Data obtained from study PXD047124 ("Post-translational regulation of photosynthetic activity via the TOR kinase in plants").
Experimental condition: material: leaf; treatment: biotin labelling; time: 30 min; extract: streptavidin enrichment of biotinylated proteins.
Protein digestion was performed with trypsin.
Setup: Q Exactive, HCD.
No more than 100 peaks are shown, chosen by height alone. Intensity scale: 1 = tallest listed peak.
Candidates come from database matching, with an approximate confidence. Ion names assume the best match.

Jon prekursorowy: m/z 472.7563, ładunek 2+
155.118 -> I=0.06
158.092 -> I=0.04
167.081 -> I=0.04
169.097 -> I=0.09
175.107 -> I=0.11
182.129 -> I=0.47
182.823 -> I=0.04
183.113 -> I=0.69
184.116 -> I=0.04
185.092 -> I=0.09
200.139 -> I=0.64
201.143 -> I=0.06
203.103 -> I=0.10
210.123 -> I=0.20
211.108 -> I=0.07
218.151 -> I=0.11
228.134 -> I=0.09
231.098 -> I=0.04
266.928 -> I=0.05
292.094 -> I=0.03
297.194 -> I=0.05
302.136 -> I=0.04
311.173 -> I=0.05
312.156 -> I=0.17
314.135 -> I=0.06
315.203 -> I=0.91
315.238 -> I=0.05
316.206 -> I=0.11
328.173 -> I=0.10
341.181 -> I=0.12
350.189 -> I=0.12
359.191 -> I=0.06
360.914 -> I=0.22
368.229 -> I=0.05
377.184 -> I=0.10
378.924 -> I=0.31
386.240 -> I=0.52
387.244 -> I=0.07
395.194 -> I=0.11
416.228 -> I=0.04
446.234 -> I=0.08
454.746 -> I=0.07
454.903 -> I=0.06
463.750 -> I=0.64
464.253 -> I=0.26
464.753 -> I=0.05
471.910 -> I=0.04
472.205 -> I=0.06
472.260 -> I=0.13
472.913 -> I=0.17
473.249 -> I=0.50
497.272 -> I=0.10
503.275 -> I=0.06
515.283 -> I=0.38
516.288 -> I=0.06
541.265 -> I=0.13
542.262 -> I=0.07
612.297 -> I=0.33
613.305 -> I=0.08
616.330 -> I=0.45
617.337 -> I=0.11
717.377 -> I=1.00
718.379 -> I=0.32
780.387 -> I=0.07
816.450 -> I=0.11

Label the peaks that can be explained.
y2 +AK = 218.151 | y3 +P = 315.203 | y4 +A = 386.240 | y5 +E = 515.283 | y6 +T = 616.330 | y7 +T = 717.377 | y7(2+) = 359.191 | y8 +V = 816.450 | b2 +QV = 228.134 | y3-H2O = 297.194 | y4-H2O = 368.229 | y5-H2O = 497.272 | y7-H2O(2+) = 350.189 | b2-H2O = 210.123 | b2-NH3 = 211.108 | b3-H2O = 311.173 | b3-NH3 = 312.156 | b5-H2O = 541.265 | b6-H2O = 612.297 | b8-H2O = 780.387 | a2 = 200.139 | precursor-H2O(2+) = 463.750 | int. AP = 169.097 | int. TT-CO = 175.107 | int. TT-H2O = 185.092 | int. TT = 203.103 | int. TE = 231.098 | int. TEA = 302.136 | a2 M+1 = 201.143 | y3 M+1 = 316.206 | y4 M+1 = 387.244 | precursor-H2O(2+) M+1 = 464.253 | precursor-H2O(2+) M+2 = 464.753 | y5 M+1 = 516.288 | b6-H2O M+1 = 613.305 | y6 M+1 = 617.337 | y7 M+1 = 718.379

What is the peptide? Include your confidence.
* QVTTEAPAK | 0.99

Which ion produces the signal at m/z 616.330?
m/z 616.330, ion y6, the last 6 residues (TEAPAK), charge 1+.